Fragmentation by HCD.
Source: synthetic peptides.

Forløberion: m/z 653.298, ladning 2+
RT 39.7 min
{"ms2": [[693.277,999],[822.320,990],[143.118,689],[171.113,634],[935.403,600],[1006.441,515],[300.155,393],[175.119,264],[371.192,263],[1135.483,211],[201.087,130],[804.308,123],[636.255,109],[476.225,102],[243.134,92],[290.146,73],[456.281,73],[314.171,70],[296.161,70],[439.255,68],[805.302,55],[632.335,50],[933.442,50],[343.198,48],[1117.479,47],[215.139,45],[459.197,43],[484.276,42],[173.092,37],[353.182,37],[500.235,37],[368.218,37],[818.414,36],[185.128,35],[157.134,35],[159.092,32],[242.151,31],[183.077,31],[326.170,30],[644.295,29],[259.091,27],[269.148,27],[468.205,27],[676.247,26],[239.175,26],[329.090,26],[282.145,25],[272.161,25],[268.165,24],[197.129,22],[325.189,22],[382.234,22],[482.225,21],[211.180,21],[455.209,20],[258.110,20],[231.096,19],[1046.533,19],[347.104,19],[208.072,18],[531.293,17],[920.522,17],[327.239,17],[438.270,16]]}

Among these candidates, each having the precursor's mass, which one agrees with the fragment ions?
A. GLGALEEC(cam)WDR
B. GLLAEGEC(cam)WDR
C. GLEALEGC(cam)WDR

C fits best. Matches among the b and y ions: 6 for A, 8 for B and 14 for C.

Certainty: 0.99
Identified fragments:
| m/z | ion |
|---|---|
| 143.118 | a2 |
| 157.134 | int. AL-CO |
| 159.092 | W immonium |
| 171.113 | b2 |
| 173.092 | int. EA-CO |
| 175.119 | y1 |
| 183.077 | int. EA-H2O |
| 185.128 | int. AL |
| 201.087 | int. EA |
| 215.139 | int. LE-CO |
| 243.134 | int. LE |
| 272.161 | a3 |
| 282.145 | b3-H2O |
| 290.146 | y2 |
| 296.161 | int. LEA-H2O |
| 300.155 | b3 |
| 314.171 | int. LEA |
| 329.090 | int. EGC(cam)-H2O |
| 343.198 | a4 |
| 347.104 | int. EGC(cam) |
| 353.182 | b4-H2O |
| 371.192 | b4 |
| 456.281 | a5 |
| 459.197 | y3-NH3 |
| 468.205 | y7 2+ |
| 476.225 | y3 |
| 484.276 | b5 |
| 636.255 | y4 |
| 644.295 | precursor-H2O 2+ |
| 676.247 | y5-NH3 |
| 693.277 | y5 |
| 804.308 | y6-H2O |
| 822.320 | y6 |
| 935.403 | y7 |
| 1006.441 | y8 |
| 1117.479 | y9-H2O |
| 1135.483 | y9 |